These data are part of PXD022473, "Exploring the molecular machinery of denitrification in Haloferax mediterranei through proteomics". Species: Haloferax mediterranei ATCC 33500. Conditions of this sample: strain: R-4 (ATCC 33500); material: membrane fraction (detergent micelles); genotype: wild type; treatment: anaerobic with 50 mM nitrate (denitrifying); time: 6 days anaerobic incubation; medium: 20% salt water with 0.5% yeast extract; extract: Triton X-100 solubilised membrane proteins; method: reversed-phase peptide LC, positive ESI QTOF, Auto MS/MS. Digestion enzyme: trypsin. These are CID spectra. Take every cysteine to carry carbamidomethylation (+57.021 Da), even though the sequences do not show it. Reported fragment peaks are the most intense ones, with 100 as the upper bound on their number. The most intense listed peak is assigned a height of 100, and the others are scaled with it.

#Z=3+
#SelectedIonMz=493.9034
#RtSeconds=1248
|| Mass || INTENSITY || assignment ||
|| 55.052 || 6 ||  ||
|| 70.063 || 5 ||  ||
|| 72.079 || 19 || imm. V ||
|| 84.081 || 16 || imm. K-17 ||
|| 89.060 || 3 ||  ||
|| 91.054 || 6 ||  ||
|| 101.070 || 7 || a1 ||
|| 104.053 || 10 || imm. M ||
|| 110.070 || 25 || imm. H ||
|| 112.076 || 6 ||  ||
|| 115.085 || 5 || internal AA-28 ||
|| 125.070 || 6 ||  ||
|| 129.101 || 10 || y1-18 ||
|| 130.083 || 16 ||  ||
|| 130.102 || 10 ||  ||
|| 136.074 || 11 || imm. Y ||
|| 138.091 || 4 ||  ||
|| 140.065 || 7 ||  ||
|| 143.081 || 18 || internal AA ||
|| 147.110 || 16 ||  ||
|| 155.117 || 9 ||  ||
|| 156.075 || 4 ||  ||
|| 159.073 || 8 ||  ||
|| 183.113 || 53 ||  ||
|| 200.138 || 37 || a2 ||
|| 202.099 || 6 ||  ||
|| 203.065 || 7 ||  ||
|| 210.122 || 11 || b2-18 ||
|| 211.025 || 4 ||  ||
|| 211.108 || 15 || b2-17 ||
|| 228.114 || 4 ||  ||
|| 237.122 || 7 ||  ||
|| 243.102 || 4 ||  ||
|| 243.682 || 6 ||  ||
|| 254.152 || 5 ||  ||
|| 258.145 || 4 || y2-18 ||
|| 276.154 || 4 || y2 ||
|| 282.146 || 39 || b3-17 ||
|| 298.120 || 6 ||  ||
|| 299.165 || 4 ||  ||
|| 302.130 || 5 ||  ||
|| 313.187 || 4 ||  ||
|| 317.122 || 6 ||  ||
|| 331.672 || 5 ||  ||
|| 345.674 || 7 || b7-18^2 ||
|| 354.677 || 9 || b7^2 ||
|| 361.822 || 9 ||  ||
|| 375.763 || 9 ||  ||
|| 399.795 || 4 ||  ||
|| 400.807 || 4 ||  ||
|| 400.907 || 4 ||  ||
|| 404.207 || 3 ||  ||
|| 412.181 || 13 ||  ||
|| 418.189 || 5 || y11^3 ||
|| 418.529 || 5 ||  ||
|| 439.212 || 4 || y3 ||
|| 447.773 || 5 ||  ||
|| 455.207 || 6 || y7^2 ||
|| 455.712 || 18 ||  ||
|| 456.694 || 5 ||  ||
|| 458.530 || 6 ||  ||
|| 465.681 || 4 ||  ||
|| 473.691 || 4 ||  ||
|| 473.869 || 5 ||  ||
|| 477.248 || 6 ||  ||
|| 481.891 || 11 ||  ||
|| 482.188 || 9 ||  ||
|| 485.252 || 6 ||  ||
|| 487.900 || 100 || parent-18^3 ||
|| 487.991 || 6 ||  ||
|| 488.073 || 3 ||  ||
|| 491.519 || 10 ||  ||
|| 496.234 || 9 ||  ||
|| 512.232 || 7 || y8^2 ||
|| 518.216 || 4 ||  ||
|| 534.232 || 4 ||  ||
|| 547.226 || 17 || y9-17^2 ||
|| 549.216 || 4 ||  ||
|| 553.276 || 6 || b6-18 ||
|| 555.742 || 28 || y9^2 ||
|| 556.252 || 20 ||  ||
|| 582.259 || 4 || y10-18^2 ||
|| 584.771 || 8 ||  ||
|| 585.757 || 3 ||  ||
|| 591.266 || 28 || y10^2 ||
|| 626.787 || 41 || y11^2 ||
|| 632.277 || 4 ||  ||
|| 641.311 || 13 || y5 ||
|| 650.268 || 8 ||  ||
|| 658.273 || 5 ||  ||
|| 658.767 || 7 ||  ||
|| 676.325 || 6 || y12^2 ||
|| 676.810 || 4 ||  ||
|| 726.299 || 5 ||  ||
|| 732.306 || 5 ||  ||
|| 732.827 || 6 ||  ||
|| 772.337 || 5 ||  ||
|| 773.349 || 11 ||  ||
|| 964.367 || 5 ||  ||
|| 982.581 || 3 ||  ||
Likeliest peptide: QVAASNHMTTYEK
ID confidence: 99%
Elemental formula: C62H98N18O22S | Mass error: +4.0 ppm | Share of listed intensity explained: 51% | Bonds covered: 10 of 12 | Taxon: Haloferax mediterranei | Observed mass: 1478.688 Da | Order not fixed by the main ion series: E12-K13